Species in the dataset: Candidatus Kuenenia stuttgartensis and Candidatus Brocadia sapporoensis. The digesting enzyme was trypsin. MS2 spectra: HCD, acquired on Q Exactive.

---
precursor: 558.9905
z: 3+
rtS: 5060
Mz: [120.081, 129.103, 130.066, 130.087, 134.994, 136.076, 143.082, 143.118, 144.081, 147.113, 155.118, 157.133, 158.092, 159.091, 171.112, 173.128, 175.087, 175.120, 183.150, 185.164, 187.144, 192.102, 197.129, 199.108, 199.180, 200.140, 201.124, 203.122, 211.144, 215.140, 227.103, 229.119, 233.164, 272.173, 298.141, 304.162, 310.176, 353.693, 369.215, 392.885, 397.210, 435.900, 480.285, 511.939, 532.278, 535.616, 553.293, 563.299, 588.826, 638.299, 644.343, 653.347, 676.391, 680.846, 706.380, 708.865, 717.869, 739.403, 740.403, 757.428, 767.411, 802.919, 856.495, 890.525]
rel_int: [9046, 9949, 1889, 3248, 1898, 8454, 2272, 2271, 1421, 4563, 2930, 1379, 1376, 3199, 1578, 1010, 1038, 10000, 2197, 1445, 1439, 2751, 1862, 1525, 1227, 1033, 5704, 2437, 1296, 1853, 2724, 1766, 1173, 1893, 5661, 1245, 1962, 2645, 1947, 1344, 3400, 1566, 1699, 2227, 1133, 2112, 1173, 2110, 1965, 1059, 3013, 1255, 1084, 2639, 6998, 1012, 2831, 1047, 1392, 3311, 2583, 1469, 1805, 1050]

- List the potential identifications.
  KLWSEIVIPEAVYK
Confidence: 99%

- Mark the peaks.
  129.10 y1-H2O, 136.08 immonium Y, 706.38 y6, 298.14 int PEA, 147.11 y1, 397.21 int PEAV, 757.43 b6, 130.09 y1-NH3, 159.09 immonium W, 644.34 b5, 353.69 y6++, 310.18 y2, 856.50 b7, 480.29 y4, 740.40 b6-NH3

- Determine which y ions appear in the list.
  y1, y2, y4 and y6.

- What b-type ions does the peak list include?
  b5, b6 and b7.

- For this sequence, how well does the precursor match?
  Calc. m/z 558.9870, error +6.2 ppm.